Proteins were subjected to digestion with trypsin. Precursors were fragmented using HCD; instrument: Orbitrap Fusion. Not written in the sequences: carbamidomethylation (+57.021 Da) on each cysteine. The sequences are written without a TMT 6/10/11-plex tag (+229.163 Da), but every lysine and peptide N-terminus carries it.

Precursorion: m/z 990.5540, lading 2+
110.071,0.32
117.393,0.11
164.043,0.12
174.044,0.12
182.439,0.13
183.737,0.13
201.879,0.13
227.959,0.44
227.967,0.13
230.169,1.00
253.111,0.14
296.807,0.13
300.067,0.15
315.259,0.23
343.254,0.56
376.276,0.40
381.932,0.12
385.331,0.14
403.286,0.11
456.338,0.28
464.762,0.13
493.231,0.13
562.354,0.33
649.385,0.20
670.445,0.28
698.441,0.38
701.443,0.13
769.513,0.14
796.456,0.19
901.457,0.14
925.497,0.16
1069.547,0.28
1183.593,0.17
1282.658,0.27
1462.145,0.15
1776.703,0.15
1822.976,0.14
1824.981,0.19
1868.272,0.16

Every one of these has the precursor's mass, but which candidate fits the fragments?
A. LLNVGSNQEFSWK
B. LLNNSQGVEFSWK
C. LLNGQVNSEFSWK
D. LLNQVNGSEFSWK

Answer: D, LLNQVNGSEFSWK.

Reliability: 99%
Fragment matches: 230.169 whole tag, 343.254 b1, 376.276 y1, 698.441 b4, 562.354 y2, 456.338 b2, 1069.547 y7, 670.445 a4, 1282.658 y9, 315.259 a1, 649.385 y3, 796.456 y4, 1183.593 y8, 925.497 y5